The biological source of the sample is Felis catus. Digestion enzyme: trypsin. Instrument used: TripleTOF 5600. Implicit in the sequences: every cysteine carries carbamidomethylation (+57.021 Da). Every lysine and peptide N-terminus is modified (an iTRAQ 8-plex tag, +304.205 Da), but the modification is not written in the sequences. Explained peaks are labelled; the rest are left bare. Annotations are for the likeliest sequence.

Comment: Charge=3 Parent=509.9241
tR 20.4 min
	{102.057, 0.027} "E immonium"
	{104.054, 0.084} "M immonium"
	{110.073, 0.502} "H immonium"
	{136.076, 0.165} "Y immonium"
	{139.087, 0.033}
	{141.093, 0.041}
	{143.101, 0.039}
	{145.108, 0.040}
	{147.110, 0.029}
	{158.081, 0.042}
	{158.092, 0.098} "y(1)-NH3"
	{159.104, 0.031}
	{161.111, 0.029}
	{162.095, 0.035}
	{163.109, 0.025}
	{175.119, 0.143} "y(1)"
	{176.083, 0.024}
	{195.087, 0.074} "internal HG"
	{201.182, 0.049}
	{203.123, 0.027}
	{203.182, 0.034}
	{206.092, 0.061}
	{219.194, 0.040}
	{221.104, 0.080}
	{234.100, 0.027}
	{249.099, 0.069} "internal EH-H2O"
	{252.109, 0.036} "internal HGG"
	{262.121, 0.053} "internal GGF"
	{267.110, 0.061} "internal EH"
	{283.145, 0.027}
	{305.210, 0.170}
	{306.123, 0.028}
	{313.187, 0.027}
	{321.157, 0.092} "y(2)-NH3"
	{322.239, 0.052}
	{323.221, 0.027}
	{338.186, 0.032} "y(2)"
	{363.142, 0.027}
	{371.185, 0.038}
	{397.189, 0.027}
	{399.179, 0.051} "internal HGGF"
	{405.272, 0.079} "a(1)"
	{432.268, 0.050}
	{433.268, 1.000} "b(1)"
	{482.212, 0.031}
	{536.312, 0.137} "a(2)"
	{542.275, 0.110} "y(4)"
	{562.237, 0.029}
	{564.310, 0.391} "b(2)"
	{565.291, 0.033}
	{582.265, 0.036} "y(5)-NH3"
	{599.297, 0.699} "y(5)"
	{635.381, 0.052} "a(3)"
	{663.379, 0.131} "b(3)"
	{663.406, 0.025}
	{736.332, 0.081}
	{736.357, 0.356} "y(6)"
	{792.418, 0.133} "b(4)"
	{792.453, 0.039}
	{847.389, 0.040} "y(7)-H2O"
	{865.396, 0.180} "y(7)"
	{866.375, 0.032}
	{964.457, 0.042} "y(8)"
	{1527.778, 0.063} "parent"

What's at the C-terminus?
R, that is, arginine.

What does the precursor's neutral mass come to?
Neutral mass: 1526.750 Da; formula: (m/z − 1.00728) × 3.

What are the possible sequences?
#1 QMVEHGGFYR	secure

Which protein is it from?
AAA+ ATPase domain-containing protein (DYNC1H1, A0ABI7XU61), residues 2685 to 2694.

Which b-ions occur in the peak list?
b1, b2, b3 and b4.

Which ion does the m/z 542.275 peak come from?
m/z 542.275 is identified as y(4), representing the last 4 residues (GFYR), charge 1+.